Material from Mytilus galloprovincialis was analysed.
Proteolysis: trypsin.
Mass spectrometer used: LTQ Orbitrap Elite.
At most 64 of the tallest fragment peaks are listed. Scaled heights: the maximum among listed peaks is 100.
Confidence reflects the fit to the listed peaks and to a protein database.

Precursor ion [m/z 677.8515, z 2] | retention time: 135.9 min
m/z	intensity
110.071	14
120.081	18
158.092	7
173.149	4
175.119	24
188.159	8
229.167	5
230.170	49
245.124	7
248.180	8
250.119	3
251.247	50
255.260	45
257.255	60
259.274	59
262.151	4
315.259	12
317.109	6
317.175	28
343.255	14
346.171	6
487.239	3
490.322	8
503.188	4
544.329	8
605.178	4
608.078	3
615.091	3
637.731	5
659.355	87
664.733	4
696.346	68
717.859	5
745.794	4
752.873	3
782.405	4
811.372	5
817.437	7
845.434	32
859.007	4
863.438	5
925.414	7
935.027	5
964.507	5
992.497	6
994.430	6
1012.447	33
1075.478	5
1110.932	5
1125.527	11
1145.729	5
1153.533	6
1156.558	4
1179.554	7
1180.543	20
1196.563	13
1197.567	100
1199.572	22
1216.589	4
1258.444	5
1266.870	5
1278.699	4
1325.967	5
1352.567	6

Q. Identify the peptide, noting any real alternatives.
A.
  (tmt)-LSGGDWFTSR (near certain, 99%)

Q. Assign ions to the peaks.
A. 120.08 -> imm F | 158.09 -> y_1-NH3 | 175.12 -> y_1 | 230.17 -> whole tag | 245.12 -> y_2-NH3 | 262.15 -> y_2 | 315.26 -> a_1 | 317.11 -> int. SGGD | 343.26 -> b_1 | 346.17 -> y_3-NH3 | 544.33 -> b_4 | 659.36 -> b_5 | 696.35 -> y_5 | 811.37 -> y_6 | 817.44 -> a_6 | 845.43 -> b_6 | 925.41 -> y_8 | 964.51 -> a_7 | 992.50 -> b_7 | 994.43 -> y_9-H2O | 1012.45 -> y_9

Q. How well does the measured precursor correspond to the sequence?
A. m/z (calc) = 677.8513; error = +0.3 ppm.